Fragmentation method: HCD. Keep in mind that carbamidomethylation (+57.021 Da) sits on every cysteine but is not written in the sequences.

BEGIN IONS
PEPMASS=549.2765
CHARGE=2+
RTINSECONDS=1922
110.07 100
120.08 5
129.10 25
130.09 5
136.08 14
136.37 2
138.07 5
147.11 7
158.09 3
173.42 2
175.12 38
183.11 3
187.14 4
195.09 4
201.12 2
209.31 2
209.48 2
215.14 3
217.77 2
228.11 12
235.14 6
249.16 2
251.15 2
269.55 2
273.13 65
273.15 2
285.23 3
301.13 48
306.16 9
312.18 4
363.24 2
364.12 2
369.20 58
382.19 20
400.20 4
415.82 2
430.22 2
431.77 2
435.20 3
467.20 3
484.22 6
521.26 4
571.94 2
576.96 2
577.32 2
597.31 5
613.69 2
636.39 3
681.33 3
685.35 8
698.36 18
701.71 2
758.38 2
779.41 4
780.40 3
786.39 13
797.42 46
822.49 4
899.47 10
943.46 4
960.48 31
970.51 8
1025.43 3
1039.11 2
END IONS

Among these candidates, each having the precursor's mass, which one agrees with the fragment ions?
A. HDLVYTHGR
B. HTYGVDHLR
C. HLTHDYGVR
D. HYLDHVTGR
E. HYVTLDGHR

E (HYVTLDGHR).

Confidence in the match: 99%
Fragment annotation: 110.07 [Imm-H] | 136.08 [Imm-Y] | 158.09 [y1-NH3] | 175.12 [y1] | 183.11 [internal VT-H2O] | 187.14 [internal TL-CO] | 195.09 [internal GH] | 201.12 [internal VT] | 215.14 [internal TL] | 273.13 [a2] | 301.13 [b2] | 312.18 [y2] | 369.20 [y3] | 382.19 [b3-H2O] | 400.20 [b3] | 467.20 [y4-NH3] | 484.22 [y4] | 597.31 [y5] | 681.33 [y6-NH3] | 698.36 [y6] | 779.41 [y7-H2O] | 780.40 [y7-NH3] | 797.42 [y7] | 943.46 [y8-NH3] | 960.48 [y8]